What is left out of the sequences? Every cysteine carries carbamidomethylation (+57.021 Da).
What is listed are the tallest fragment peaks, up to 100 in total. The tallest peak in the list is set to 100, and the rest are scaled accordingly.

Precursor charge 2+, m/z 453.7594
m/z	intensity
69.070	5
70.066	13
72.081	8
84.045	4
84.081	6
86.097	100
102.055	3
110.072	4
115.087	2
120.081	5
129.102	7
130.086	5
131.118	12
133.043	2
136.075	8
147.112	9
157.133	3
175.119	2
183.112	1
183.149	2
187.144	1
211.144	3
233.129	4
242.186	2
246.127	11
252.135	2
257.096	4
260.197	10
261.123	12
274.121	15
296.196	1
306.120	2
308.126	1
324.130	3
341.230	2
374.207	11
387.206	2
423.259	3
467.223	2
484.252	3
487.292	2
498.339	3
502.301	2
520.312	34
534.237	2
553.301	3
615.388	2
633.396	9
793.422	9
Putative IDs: {"ICIPYLK": "99%"}
Mods: only the fixed ones
Molecular formula: C43H71N9O10S
Precursor mass error: -0.2 ppm
Matched intensity: 78%
Taxon: Xenopus tropicalis
Peak annotations: 147.112 is y1, 260.197 is y2, 423.259 is y3, 520.312 is y4, 633.396 is y5, 793.422 is y6, 274.121 is b2, 387.206 is b3, 129.102 is y1-H2O, 130.086 is y1-NH3, 242.186 is y2-H2O, 502.301 is y4-H2O, 246.127 is a2, 183.149 is int IP-CO, 211.144 is int IP, 233.129 is int PY-CO, 261.123 is int PY, 374.207 is int IPY, 487.292 is int IPYL, 534.237 is int CIPY, 70.066 is imm. P, 84.081 is imm. K-NH3, 86.097 is imm. L/I, 133.043 is imm. C(cam), 136.075 is imm. Y

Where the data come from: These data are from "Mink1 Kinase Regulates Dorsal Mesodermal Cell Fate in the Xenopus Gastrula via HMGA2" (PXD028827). The origin of the sample is Xenopus tropicalis. Recorded for this sample: material: whole embryo lysate, soluble fraction; genotype: mink1 crispant; treatment: Cas9 with mink1 sgRNA injection; time: stage 10. Recorded on LTQ Orbitrap Elite.